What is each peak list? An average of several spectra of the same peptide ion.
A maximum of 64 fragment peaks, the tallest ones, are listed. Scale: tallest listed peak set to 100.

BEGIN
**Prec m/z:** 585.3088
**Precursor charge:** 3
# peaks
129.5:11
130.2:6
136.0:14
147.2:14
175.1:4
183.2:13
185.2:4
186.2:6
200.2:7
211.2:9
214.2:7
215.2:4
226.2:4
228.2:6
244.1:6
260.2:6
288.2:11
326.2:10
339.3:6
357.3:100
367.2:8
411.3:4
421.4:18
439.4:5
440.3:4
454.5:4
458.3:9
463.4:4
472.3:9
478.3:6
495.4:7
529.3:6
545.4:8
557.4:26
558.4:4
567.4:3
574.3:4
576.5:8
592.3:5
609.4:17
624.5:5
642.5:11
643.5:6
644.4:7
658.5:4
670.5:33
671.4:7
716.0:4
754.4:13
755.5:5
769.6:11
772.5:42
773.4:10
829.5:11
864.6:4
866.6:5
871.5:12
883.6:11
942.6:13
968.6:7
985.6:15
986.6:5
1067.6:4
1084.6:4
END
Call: KDDVVIVNVYNQGYK (prob. 99%)
Modifications: none
Monoisotopic mass: 1752.9046 Da
Bond coverage: 11 of 14
Ion assignments: 772.5: y6; 670.5: b6; 557.4: b5; 609.4: y5; 985.6: y8; 147.2: y1; 754.4: y6-H2O; 871.5: y7; 883.6: b8; 769.6: b7; 642.5: a6; 773.4: y6 iso1; 458.3: b4; 367.2: y3; 671.4: b6 iso1; 495.4: y4; 968.6: y8-NH3; 478.3: y4-NH3; 244.1: b2; 592.3: y5-NH3; 986.6: y8 iso1; 866.6: b8-NH3; 1067.6: y9-NH3; 558.4: b5 iso1; 226.2: b2-H2O; 1084.6: y9

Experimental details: Species sampled: Zea mays. Fragmentation was done with HCD. Fragment tolerance: 0.5 m/z.